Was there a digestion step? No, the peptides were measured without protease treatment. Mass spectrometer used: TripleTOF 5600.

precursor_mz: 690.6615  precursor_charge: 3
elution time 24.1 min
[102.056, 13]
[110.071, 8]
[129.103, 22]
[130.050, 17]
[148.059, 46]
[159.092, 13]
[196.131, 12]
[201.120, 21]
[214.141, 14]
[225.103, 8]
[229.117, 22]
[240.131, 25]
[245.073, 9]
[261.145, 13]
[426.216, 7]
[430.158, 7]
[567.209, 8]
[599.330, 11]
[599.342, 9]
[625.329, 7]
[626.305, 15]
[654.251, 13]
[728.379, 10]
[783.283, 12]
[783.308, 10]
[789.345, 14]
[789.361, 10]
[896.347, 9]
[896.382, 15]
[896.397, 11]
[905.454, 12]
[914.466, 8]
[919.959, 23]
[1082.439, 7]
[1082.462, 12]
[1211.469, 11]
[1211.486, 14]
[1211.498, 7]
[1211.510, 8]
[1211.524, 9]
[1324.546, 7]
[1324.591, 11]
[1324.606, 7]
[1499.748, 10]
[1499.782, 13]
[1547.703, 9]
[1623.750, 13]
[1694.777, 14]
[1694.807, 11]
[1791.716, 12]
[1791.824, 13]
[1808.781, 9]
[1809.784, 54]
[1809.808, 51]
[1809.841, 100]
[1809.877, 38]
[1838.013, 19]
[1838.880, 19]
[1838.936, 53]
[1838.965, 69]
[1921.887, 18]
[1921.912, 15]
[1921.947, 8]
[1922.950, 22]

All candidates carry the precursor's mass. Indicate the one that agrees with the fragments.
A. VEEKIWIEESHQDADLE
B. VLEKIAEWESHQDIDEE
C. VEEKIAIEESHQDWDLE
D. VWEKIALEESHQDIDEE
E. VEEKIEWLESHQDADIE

E, namely VEEKIEWLESHQDADIE.

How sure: firm, 99%
Marked peaks: y1 +E 148.059 | y2 +I 261.145 | b2 +VE 229.117 | b5 +EKI 599.342 | b6 +E 728.379 | b7 +W 914.466 | b13 1623.750 | b14 +A 1694.807 | b15 +D 1809.841 | b15(2+) 905.454 | b16 +I 1922.950 | y1-18 130.050 | y8-18 896.382 | y11-18 1324.591 | b15-18 1791.824 | b15-18(2+) 896.397 | a2 201.120 | internal-QDAD 430.158 | imm. E 102.056 | imm. H 110.071 | imm. W 159.092